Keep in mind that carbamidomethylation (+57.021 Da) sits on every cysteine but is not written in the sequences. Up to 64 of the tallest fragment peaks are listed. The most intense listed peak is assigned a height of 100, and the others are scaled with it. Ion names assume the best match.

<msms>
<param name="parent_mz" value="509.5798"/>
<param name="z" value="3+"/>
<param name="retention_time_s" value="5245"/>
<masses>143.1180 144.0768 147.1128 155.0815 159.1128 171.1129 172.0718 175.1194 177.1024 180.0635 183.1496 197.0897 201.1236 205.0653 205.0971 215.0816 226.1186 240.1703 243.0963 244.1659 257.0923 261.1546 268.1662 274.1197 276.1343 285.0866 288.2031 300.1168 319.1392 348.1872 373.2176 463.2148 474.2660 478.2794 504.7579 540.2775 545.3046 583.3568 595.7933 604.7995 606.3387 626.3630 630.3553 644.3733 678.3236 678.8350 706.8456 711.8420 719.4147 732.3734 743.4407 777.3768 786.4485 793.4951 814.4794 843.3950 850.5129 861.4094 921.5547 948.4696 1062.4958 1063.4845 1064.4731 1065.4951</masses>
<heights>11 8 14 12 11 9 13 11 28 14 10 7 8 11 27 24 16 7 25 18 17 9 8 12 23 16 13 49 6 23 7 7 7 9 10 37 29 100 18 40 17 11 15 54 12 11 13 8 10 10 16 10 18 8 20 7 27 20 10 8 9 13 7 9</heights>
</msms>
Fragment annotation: y1 +K (147.1128) | y2 +N (261.1546) | y3 +S (348.1872) | y4 +D (463.2148) | y8²⁺ (504.7579) | y9²⁺ +A (540.2775) | y10²⁺ +E (604.7995) | y12²⁺ +GF (706.8456) | b2 +NG (172.0718) | b3 +F (319.1392) | y10-H2O²⁺ (595.7933) | a2 (144.0768)
Sequences that fit:
  NGFEALREFDSNK, high
Mods: none; Calculated monoisotopic mass: 1525.7161 Da; Matched intensity: 19%; Measured neutral mass: 1525.718 Da
Likely co-fragmented peptide: GFAVVAEAVR (2+), giving y1 (175.1194) | b2 (205.0971) | b3 (276.1343) | y4 (474.2660) | b6 (545.3046) | y6 (644.3733) | y7 (743.4407) | y8 (814.4794)

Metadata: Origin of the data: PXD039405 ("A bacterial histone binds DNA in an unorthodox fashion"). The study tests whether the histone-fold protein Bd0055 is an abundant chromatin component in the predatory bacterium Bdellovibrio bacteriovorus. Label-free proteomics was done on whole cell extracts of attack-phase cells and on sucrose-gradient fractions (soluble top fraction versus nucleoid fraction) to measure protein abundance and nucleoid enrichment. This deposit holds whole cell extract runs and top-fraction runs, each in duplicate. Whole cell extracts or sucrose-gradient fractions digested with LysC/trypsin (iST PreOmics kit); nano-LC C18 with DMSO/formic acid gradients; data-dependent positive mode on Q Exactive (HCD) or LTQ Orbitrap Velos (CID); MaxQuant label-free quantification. Sample details: organism: Bdellovibrio bacteriovorus; material: cells; extract: whole cell extract; method: Q Exactive, HCD, 120 min gradient. Proteins were cut into peptides with trypsin. Tandem mass spectra were obtained by HCD.